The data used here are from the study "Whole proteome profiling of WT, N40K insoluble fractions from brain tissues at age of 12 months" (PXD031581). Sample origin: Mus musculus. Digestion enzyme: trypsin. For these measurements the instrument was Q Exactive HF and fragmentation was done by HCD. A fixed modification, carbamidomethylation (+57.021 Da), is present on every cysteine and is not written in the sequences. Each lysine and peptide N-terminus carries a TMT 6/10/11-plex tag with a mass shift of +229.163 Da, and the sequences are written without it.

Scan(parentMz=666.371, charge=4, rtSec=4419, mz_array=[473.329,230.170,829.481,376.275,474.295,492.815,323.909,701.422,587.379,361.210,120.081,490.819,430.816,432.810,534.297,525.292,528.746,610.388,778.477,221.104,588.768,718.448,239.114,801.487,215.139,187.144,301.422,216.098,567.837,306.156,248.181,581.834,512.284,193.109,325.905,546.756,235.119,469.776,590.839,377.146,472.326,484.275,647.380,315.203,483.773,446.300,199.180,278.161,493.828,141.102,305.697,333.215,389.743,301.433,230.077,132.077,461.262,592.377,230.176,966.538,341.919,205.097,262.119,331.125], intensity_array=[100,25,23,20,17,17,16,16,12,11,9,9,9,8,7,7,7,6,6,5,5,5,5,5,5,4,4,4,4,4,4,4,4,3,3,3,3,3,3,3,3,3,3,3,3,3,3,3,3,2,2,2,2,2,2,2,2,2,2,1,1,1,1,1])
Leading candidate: MLINQHTLLFGGDTNPAHPK (very high)
Elemental formula: C114[13C]8H194N30[15N]2O32S; Calculated monoisotopic mass: 2661.4467 Da; Matched intensity: 72%; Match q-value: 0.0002; Order not shown by the fragments: F10-N15, P16-A17
Marked peaks: 376.28 y1 | 473.33 y2 | 610.39 y3 | 305.70 y3^2 | 778.48 y5 | 389.74 y5^2 | 361.21 b1 | 474.30 b2 | 587.38 b3 | 701.42 b4 | 829.48 b5 | 966.54 b6 | 483.77 b6^2 | 534.30 b7^2 | 590.84 b8^2 | 647.38 b9^2 | 592.38 y3-H2O | 525.29 b7-H2O^2 | 581.83 b8-H2O^2 | 333.22 a1 | 446.30 a2 | 801.49 a5 | 187.14 int(TL-CO) | 205.10 int(FG) | 215.14 int(TL) | 216.10 int(TN) | 221.10 int(HT-H2O) | 230.08 int(GGD) | 235.12 int(HP) | 239.11 int(HT) | 262.12 int(FGG) | 306.16 int(PAH) | 331.13 int(DTN) | 377.15 int(FGGD) | 120.08 imm F | 230.17 tag ion | 484.28 b6^2 M+1